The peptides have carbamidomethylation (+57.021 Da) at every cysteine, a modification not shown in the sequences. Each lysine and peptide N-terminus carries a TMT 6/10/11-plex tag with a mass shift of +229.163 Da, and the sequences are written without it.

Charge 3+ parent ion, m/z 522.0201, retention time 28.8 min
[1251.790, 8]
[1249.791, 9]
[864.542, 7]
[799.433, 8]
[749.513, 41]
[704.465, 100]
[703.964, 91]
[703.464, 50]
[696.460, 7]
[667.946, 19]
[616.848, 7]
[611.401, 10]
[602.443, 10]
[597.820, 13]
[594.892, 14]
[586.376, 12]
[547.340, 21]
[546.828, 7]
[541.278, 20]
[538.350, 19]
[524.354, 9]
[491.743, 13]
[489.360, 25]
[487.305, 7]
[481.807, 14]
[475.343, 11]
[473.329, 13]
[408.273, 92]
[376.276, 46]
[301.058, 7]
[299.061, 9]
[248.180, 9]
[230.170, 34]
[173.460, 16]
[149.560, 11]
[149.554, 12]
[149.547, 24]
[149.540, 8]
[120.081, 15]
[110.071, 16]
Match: LKDFLIK 0.99
Chemical formula: C67[13C]12H133N12[15N]3O16; Theoretical neutral mass: 1563.0368 Da; Precursor error: +1.0 ppm; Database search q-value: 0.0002; Species: Homo sapiens; Neutral mass: 1563.038 Da; Order not fixed by the main ion series: none
Interpreted peaks:
- 120.08: imm F
- 230.17: cleaved tag
- 376.28: y1+
- 408.27: b3++
- 481.81: b4++
- 489.36: y2+
- 538.35: b5++
- 586.38: b6-NH3++
- 594.89: b6++
- 602.44: y3+
- 611.40: y6++
- 749.51: y4+
- 864.54: y5+

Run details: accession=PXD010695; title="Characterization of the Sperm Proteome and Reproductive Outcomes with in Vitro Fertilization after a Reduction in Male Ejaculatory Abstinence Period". The sample was prepared from Homo sapiens. Conditions of this sample: material: sperm from semen; clinical group: normal. Proteins were cut into peptides with trypsin. Instrument: Orbitrap Fusion (fragmentation by HCD).